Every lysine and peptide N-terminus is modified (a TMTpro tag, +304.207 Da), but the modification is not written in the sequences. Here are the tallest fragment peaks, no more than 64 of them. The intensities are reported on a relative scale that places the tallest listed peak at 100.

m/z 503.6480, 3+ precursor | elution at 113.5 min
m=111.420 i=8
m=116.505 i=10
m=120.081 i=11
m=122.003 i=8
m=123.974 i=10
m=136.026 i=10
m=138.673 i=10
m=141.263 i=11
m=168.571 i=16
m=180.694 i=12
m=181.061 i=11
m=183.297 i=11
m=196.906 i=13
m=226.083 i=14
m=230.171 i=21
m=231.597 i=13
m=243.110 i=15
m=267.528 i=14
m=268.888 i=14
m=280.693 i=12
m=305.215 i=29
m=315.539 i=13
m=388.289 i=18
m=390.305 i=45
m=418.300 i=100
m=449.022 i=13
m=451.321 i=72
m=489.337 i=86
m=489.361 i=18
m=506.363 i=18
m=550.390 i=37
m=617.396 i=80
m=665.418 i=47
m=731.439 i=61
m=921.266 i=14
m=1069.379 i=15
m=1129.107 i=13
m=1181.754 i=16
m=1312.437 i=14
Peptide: LAQNIDVK
Match probability: 0.99
Modifications: only the fixed ones
Calculated mass: 1507.9219 Da
Backbone bonds with an ion: 7 of 7
Protein: Ubiquitin-associated and SH3 domain-containing protein B (Ubash3b, Q8BGG7)
Species: Mus musculus
Observed mass: 1507.922 Da
Residues the ladder does not order: none
Peak labels: internal-QN = 243.11, cleaved tag = 305.22, a1 = 390.31, b1 = 418.30, y1 = 451.32, b2 = 489.34, y2 = 550.39, b3 = 617.40, y3 = 665.42, b4 = 731.44

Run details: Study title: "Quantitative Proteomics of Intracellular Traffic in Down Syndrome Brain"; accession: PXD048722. The sample was obtained from Mus musculus. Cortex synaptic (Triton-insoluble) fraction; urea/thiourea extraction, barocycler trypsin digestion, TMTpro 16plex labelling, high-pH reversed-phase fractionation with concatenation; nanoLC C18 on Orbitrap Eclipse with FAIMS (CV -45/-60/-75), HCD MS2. Experimental condition: strain: Ts65Dn x B6C3F1 offspring; material: cerebral cortex synaptic fraction; extract: Triton-insoluble synaptic fraction. Cleavage enzyme: trypsin.